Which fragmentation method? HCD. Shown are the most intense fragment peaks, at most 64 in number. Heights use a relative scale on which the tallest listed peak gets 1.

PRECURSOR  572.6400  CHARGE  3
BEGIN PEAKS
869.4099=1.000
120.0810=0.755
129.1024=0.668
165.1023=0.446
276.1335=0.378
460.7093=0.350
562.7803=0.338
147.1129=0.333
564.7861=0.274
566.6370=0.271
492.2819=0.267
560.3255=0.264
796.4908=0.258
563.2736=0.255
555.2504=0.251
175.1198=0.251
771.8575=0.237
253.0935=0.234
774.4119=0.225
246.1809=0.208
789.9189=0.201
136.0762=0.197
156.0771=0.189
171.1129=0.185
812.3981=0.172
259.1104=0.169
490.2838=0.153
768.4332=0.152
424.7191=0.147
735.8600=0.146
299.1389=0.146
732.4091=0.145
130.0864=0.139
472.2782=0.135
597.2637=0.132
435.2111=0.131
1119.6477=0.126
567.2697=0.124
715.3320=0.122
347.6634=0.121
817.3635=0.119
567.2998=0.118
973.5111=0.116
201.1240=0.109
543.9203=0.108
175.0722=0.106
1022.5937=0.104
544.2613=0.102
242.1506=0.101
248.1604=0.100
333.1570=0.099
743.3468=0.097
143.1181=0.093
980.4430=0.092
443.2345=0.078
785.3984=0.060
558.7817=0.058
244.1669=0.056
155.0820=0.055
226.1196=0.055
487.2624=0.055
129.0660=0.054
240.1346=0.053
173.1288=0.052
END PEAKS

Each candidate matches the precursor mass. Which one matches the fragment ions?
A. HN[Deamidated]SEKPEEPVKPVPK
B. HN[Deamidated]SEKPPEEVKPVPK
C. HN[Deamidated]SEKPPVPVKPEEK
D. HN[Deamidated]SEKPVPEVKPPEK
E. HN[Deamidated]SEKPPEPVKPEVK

HN[Deamidated]SEKPPEPVKPEVK, listed as E. Ion types: b and y; matched: 12 for A, 14 for B, 11 for C, 11 for D and 16 for E.

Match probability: 99%
Fragment assignments:
129.1024 → y1-H2O+
130.0864 → y1-NH3+
147.1129 → y1+
246.1809 → y2+
253.0935 → b2+
299.1389 → b5++
347.6634 → b6++
460.7093 → b8++
472.2782 → y4+
560.3255 → y10++
566.6370 → precursor-H2O+++
597.2637 → b5+
732.4091 → y13++
735.8600 → b13++
785.3984 → b14++
789.9189 → y14++
796.4908 → y7+
1022.5937 → y9+
1119.6477 → y10+